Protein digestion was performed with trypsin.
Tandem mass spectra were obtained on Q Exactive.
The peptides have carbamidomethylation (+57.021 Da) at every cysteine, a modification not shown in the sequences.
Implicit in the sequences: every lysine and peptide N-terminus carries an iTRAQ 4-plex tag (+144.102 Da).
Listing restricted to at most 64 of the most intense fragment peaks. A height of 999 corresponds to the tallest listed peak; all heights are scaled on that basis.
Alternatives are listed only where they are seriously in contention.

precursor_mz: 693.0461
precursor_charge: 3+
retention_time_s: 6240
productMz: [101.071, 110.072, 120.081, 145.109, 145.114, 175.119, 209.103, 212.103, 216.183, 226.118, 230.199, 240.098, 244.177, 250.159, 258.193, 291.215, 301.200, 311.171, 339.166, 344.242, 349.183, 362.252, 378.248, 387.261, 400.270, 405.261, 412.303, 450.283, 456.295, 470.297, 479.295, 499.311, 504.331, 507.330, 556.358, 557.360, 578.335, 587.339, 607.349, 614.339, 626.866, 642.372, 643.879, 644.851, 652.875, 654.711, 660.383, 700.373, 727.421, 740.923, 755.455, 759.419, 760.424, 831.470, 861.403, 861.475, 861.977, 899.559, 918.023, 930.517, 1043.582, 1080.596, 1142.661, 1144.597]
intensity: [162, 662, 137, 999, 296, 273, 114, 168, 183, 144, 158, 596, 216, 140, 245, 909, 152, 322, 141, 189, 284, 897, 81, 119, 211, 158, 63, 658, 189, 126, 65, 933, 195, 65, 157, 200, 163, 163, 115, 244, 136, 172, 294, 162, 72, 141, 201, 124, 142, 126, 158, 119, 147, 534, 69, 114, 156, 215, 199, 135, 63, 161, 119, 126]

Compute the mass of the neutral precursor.
The expression (m/z − 1.00728) × 3 evaluates to 2076.116 Da.

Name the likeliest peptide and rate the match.
LFVIRGS(ph)PQQIDHAK (99%)

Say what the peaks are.
m/z 101.071: imm Q
m/z 110.072: imm H
m/z 120.081: imm F
m/z 145.109: cleaved tag
m/z 209.103: HA internal
m/z 226.118: PQ internal
m/z 230.199: a_1
m/z 250.159: y_3^2
m/z 258.193: b_1
m/z 291.215: y_1
m/z 344.242: y_2-H2O
m/z 362.252: y_2
m/z 387.261: b_5^2
m/z 405.261: b_2
m/z 450.283: b_7-H3PO4^2
m/z 499.311: y_3
m/z 504.331: b_3
m/z 614.339: y_4
m/z 626.866: b_10-H3PO4^2
m/z 660.383: precursor-H3PO4^3
m/z 727.421: y_5
m/z 740.923: b_12-H3PO4^2
m/z 861.475: y_14-H3PO4^2
m/z 861.977: y_14-H3PO4^2 isotope
m/z 899.559: b_7-H3PO4
m/z 1080.596: y_8

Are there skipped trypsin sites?
1 skipped, after R5.

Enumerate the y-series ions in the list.
y1, y2, y3, y4, y5 and y8.